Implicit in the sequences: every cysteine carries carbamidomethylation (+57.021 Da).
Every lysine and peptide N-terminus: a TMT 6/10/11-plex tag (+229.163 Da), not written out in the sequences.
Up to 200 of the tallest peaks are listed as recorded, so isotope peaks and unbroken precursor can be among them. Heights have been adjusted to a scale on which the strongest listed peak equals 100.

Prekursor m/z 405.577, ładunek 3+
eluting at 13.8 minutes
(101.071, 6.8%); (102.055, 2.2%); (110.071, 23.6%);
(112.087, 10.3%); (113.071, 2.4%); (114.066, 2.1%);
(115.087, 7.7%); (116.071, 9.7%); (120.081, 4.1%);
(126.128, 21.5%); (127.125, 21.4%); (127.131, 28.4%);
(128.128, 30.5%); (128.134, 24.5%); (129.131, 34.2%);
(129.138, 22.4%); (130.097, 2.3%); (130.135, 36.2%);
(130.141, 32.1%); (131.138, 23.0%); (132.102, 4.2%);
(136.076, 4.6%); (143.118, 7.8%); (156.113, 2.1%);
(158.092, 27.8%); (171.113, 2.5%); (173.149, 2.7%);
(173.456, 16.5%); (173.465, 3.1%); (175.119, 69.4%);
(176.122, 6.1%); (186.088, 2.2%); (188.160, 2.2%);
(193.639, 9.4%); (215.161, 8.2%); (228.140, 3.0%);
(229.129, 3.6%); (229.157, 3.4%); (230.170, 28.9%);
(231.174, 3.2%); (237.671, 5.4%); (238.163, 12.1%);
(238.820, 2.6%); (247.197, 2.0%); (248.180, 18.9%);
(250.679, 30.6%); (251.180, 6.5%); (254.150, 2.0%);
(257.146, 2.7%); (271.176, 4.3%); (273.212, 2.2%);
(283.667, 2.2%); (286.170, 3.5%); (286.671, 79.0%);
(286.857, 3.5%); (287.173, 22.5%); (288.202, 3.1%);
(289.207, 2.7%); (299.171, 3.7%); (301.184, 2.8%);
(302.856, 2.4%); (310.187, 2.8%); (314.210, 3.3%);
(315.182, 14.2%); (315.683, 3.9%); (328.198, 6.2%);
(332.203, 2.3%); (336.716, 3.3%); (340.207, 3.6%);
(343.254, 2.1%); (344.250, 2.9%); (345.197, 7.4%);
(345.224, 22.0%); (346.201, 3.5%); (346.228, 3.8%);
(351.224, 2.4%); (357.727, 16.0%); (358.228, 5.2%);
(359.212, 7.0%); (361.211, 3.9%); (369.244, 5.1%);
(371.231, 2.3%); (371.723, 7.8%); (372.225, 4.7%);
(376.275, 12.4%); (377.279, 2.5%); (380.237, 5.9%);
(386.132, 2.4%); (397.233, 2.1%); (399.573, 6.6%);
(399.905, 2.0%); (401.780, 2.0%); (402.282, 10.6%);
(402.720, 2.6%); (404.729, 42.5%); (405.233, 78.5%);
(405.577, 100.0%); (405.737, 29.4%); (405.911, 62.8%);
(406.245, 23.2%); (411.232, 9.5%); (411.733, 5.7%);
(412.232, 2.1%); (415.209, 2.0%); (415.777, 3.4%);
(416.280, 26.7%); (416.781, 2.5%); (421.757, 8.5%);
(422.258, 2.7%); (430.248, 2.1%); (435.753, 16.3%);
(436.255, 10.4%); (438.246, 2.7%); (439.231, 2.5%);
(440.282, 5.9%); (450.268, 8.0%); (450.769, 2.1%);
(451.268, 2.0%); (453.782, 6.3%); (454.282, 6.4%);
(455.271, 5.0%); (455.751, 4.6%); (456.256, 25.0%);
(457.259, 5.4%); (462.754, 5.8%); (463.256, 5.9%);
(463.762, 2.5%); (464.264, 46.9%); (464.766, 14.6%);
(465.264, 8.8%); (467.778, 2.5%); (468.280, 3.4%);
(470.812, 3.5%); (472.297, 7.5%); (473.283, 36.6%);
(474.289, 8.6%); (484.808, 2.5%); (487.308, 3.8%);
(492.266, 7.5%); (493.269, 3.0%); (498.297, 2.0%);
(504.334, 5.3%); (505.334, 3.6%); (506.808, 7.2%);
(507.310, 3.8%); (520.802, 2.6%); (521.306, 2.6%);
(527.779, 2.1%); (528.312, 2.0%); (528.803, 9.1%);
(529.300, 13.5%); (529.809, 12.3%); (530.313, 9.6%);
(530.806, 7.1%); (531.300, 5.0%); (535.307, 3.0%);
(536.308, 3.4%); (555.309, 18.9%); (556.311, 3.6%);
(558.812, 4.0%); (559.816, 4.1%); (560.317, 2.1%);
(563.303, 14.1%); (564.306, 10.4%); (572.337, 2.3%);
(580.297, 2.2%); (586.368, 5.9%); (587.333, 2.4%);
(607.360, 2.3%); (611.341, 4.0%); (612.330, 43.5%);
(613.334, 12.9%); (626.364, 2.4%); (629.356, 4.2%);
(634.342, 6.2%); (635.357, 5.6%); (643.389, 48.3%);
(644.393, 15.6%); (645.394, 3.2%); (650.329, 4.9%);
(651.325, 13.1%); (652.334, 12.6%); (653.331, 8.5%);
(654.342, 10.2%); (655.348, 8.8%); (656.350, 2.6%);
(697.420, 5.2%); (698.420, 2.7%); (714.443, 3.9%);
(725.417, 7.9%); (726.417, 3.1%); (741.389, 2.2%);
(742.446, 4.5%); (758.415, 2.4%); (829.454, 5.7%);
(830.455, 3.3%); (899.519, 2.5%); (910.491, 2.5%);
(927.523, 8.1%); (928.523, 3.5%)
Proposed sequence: RAN(+0.98)GIQGLR
ID confidence: 0.99
Mods: deamidation on N3 | Calculated mass: 1213.7094 Da | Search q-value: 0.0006 | Residues the ladder does not order: none
Assignments:
* 175.119 = y1+
* 288.202 = y2+
* 345.224 = y3+
* 473.283 = y4+
* 586.368 = y5+
* 643.389 = y6+
* 758.415 = y7+
* 829.454 = y8+
* 193.639 = b1++
* 229.157 = b2++
* 572.337 = b3+
* 286.671 = b3++
* 629.356 = b4+
* 315.182 = b4++
* 742.446 = b5+
* 371.723 = b5++
* 435.753 = b6++
* 927.523 = b7+
* 464.264 = b7++
* 520.802 = b8++
* 158.092 = y1-NH3+
* 271.176 = y2-NH3+
* 328.198 = y3-NH3+
* 455.271 = y4-H2O+
* 456.256 = y4-NH3+
* 626.364 = y6-NH3+
* 741.389 = y7-NH3+
* 440.282 = b2-NH3+
* 555.309 = b3-NH3+
* 611.341 = b4-H2O+
* 612.330 = b4-NH3+
* 725.417 = b5-NH3+
* 910.491 = b7-NH3+
* 455.751 = b7-NH3++
* 714.443 = a5+
* 899.519 = a7+
* 399.573 = precursor-H2O+++
* 405.577 = precursor+++
* 143.118 = int GI-CO
* 171.113 = int GI
* 186.088 = int QG
* 299.171 = int GIQ
* 101.071 = Imm-Q
* 112.087 = Imm-R-NH3
* 230.170 = whole tag
* 126.128 = tag reporter
* 127.125 = tag reporter
* 127.131 = tag reporter
* 128.128 = tag reporter
* 128.134 = tag reporter
* 129.131 = tag reporter
* 129.138 = tag reporter
* 130.135 = tag reporter
* 130.141 = tag reporter
* 131.138 = tag reporter
* 176.122 = y1+ isotope
* 231.174 = whole tag isotope
* 287.173 = b3++ isotope
* 315.683 = b4++ isotope
* 346.228 = y3+ isotope
* 372.225 = b5++ isotope
* 399.905 = precursor-H2O+++ isotope
* 405.911 = precursor+++ isotope
* 406.245 = precursor+++ 2nd isotope
* 436.255 = b6++ isotope
* 457.259 = y4-NH3+ isotope
* 464.766 = b7++ isotope
* 465.264 = b7++ 2nd isotope
* 474.289 = y4+ isotope
* 521.306 = b8++ isotope
* 556.311 = b3-NH3+ isotope
* 613.334 = b4-NH3+ isotope
* 644.393 = y6+ isotope
* 645.394 = y6+ 2nd isotope
* 726.417 = b5-NH3+ isotope
* 830.455 = y8+ isotope
* 928.523 = b7+ isotope

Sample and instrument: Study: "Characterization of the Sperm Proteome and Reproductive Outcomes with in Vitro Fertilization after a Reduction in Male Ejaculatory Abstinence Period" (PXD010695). The sample analysed here came from Homo sapiens. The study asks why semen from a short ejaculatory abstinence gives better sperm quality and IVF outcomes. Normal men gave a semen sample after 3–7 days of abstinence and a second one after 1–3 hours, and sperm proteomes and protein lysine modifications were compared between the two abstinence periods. Conditions of this sample: material: sperm from semen; clinical group: normal. Proteins were cut into peptides with trypsin. Fragmentation by HCD; spectra measured on Orbitrap Fusion.